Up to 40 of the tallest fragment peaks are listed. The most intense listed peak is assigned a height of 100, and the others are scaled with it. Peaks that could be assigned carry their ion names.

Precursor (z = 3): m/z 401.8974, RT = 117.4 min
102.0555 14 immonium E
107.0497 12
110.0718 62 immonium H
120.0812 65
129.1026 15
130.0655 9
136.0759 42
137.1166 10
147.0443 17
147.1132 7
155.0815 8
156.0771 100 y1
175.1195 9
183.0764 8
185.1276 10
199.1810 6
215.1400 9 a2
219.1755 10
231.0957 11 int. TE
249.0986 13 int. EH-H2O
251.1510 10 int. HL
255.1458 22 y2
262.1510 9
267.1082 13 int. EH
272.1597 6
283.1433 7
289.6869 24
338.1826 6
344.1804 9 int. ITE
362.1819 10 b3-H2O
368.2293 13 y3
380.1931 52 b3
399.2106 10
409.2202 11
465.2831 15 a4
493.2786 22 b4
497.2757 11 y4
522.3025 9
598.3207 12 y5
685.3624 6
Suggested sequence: LEHLITELVH (confidence 99%)
Modifications: none | Chemical formula: C55H90N14O16 | Calculated mass: 1202.6659 Da | Error: +3.7 ppm | Backbone bonds with an ion: 7 of 9 | Organism: Homo sapiens

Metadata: Taxonomy: Homo sapiens. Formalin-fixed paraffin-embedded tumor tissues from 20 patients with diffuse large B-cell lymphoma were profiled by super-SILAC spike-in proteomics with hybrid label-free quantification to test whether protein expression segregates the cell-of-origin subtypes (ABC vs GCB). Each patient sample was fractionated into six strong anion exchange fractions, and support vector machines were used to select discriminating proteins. Conditions of this sample: material: formalin-fixed paraffin-embedded tumor tissue; clinical group: diffuse large B-cell lymphoma; mixed: patient tumor and super-SILAC cell line standard; extract: tryptic peptides, strong anion exchange fractionation. MS/MS fragmentation: HCD.